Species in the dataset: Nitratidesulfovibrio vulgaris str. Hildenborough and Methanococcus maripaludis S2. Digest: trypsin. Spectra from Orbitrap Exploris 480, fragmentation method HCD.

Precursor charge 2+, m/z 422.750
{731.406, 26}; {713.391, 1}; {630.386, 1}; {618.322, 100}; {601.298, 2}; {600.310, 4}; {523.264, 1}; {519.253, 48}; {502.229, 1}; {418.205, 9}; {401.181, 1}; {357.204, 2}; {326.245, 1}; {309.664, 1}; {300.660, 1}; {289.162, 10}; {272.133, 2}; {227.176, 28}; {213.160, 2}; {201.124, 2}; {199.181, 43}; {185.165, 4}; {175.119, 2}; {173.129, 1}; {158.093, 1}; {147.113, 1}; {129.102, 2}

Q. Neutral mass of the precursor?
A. Subtract 1.00728 from the m/z and multiply the result by 2: 843.485 Da.

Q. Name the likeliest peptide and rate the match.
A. ILVTEGGR
Match confidence: almost certain

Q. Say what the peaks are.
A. 158.093 = y(1)-NH3 | 173.129 = int VT-CO | 175.119 = y(1) | 185.165 = int LV-CO | 199.181 = a(2) | 201.124 = int VT | 213.160 = int LV | 227.176 = b(2) | 272.133 = y(3)-NH3 | 289.162 = y(3) | 300.660 = y(6)-H2O++ | 309.664 = y(6)++ | 326.245 = b(3) | 357.204 = y(7)-H2O++ | 401.181 = y(4)-NH3 | 418.205 = y(4) | 502.229 = y(5)-NH3 | 519.253 = y(5) | 600.310 = y(6)-H2O | 601.298 = y(6)-NH3 | 618.322 = y(6) | 713.391 = y(7)-H2O | 731.406 = y(7)

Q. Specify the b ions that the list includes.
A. b2 and b3.

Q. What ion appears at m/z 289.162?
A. Identity of m/z 289.162: y(3) - the last 3 residues (GGR), charge 1+.

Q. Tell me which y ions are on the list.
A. y1, y3, y4, y5, y6 and y7.

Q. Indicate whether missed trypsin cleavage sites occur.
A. Missed sites: 0.